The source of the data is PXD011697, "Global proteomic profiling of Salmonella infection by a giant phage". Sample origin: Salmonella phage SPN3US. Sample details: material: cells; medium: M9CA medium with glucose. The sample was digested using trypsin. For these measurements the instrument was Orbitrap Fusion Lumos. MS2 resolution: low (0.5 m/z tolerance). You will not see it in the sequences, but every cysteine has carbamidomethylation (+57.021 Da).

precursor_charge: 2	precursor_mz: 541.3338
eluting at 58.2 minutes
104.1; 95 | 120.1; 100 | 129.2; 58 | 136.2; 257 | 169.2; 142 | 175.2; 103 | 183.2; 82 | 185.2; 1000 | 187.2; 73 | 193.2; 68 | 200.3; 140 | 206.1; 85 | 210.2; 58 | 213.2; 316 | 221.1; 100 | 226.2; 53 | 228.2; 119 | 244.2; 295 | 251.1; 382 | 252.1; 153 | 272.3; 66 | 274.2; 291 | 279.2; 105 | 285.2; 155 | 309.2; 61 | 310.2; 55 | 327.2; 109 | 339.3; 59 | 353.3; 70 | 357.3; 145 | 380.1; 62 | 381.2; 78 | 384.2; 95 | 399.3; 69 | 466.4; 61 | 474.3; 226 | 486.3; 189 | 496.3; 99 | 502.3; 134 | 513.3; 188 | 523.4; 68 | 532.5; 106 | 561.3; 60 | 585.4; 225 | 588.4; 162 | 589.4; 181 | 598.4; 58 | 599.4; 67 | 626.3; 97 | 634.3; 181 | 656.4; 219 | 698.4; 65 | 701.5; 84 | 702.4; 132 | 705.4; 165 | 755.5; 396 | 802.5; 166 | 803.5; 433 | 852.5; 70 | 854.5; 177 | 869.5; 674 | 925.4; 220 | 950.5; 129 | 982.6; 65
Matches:
* VINGIVELPK (confident)
Modifications: none
Calculated mass: 1080.6543 Da
Intensity explained: 39%
Bond coverage: 8 of 9
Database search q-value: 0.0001
Order not fixed by the main ion series: P9-K10
Peak labels: y1-18 at 129.2 | a2 at 185.2 | b2 at 213.2 | y2-18 at 226.2 | y2 at 244.2 | b3-18 at 309.2 | b3 at 327.2 | y3-18 at 339.3 | y3 at 357.3 | b4 at 384.2 | y4 at 486.3 | parent-18^2 at 532.5 | y5 at 585.4 | y6 at 698.4 | y7 at 755.5 | y8-17 at 852.5 | y8 at 869.5 | y9 at 982.6